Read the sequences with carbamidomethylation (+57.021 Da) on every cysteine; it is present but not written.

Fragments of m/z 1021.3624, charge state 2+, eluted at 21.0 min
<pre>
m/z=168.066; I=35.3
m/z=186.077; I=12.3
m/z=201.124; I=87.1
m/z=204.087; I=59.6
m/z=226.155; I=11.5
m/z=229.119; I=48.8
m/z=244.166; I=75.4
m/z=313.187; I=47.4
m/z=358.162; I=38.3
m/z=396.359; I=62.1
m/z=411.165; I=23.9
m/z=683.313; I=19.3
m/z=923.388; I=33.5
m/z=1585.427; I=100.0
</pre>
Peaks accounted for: 244.17 (y2) | 411.17 (y3) | 683.31 (y6) | 229.12 (b2) | 358.16 (b3) | 226.16 (y2-H2O) | 313.19 (y3-H3PO4) | 201.12 (a2)
Sequence: DLESCS[Phospho]DDDNQGSKS[Phospho]PK (55%); DLES[Phospho]CSDDDNQGSKS[Phospho]PK (30%); none of these (15%)
Same sequence; the site is what is uncertain.
Measured neutral mass: 2040.710 Da

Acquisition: The sample was sourced from Homo sapiens. Experimental condition: strain: U2OS; material: cells; genotype: stable HA-RelA expression; treatment: etoposide; dose: 50 µM; time: 60 min; medium: DMEM with 10% FBS; extract: anti-HA RelA immunoprecipitation, TiO2 phosphopeptide enrichment. Digested with trypsin. Which instrument and fragmentation? Q Exactive HF and HCD.